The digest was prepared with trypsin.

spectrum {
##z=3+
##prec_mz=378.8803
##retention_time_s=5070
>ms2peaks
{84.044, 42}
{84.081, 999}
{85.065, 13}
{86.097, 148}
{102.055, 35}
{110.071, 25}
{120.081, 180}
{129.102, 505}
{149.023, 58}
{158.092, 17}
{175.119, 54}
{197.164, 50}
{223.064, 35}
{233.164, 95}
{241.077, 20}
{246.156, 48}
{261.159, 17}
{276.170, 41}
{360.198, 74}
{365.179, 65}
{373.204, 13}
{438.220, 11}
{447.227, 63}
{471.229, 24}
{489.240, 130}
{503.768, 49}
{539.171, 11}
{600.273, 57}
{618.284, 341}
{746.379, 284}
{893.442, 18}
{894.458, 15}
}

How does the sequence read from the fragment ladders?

With a charge of 3+, the precursor at m/z 378.8803 amounts to 1133.619 Da as a neutral molecule.

y series, read from the C-terminus, beginning at water plus a proton (19.018):
y1 175.119: +156.101 = R
y2 246.156: +71.037 = A
y3 360.198: +114.042 = N
y4 489.240: +129.042 = E
y5 618.284: +129.044 = E
y6 746.379: +128.095 = K
y7 893.442: +147.063 = F
MH+ - last y ion: 241.18 = a gap consistent with K + L/I

Reading, N- to C-terminus: <241.18>FKEENAR (unresolved stretches are given as masses).

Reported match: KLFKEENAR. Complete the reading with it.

KL weighs 241.179, for the gap of 241.18.
The whole peptide comes to 1133.619 Da, against 1133.619 measured.

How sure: very high
What each peak is: 84.081 immonium K-NH3 | 618.284 y5 | 746.379 y6 | 120.081 immonium F | 86.097 immonium L/I | 489.240 y4 | 233.164 int LF-CO | 360.198 y3 | 365.179 y6-NH3^2 | 447.227 y7^2 | 600.273 y5-H2O | 175.119 y1 | 503.768 y8^2 | 246.156 y2 | 84.044 immonium E-H2O | 276.170 int FK | 102.055 immonium E | 471.229 y4-H2O | 893.442 y7 | 158.092 y1-NH3 | 261.159 int LF | 373.204 precursor-NH3^3 | 438.220 y7-H2O^2